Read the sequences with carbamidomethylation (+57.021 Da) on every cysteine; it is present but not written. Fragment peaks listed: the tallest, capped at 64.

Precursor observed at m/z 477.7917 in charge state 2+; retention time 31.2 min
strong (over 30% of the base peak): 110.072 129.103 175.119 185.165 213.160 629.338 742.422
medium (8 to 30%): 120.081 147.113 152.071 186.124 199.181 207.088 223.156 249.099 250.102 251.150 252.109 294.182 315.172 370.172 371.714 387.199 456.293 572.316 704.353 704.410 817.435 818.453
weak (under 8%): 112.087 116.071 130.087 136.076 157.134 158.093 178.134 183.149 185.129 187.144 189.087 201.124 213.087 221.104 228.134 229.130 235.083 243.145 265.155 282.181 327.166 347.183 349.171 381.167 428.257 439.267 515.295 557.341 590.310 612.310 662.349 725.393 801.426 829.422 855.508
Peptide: VLIGGKPDR - high
PTMs: none
Monoisotopic mass: 953.5658 Da
Explained intensity: 52%
Backbone bonds with an ion: 7 of 8
Protein match: Heterogeneous nuclear ribonucleoprotein K (Hnrnpk, P61979)
Position in protein: 193-201
Protein's organism: Mus musculus
Neutral mass: 953.569 Da
Assigned peaks: R-NH3 immonium = 112.087; y1-NH3 = 158.093; y1 = 175.119; a2 = 185.165; int(GK) = 186.124; int(PD) = 213.087; b2 = 213.160; int(IGG) = 228.134; int(GGK) = 243.145; y6 2+ = 315.172; y3-NH3 = 370.172; y7 2+ = 371.714; y3 = 387.199; y8 2+ = 428.257; y4 = 515.295; y5 = 572.316; y6-NH3 = 612.310; y6 = 629.338; y7-NH3 = 725.393; y7 = 742.422; y8 = 855.508

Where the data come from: Taxonomy: Mus musculus. Sample details: strain: C57BL/6J; material: isolated lung alveolar type 2 cells; genotype: wild type (WT/CreERT). enzyme=trypsin. Note that the data were acquired on Q Exactive HF with HCD fragmentation.